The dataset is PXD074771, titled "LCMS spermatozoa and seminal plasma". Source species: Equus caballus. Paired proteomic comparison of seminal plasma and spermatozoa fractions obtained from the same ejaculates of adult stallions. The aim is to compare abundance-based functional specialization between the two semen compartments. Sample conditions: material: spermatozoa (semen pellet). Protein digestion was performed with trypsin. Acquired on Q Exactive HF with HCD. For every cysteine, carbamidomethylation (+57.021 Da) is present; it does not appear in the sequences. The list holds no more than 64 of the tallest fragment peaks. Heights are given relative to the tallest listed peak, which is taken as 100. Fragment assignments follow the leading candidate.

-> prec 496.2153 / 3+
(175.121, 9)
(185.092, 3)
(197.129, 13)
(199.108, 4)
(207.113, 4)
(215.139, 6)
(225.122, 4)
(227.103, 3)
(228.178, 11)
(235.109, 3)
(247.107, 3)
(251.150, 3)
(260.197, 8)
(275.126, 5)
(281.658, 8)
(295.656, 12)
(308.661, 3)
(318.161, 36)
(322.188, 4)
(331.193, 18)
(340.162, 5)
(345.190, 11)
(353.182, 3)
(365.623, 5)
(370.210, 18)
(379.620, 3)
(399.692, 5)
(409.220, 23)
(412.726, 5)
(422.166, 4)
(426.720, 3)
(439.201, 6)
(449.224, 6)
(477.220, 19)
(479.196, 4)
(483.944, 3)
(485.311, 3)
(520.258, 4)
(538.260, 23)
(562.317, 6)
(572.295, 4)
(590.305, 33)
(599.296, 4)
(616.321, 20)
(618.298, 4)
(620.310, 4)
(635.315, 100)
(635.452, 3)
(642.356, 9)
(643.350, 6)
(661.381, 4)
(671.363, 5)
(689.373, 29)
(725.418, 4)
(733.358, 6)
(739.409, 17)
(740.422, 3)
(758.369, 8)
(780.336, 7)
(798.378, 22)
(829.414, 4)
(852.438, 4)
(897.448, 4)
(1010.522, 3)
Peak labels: 175.121 y1; 308.661 y5^2; 379.620 b6^2; 599.296 y5-17; 616.321 y5
Putative peptide: CENGHCIPASWR
ID confidence: very likely, 90%
Alternative assignments: -
Mods: only the fixed ones
Backbone bonds with an ion: 3 of 11
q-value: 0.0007
Organism: Equus caballus
Neutral mass: 1485.624 Da
Probable second peptide in the scan: TTHHLVYPESFR (3+, m/z 496.25): 322.188 y2; 340.162 b3; 409.220 y3; 477.220 b4; 538.260 y4; 590.305 b5; 635.315 y5; 689.373 b6; 798.378 y6; 852.438 b7; 897.448 y7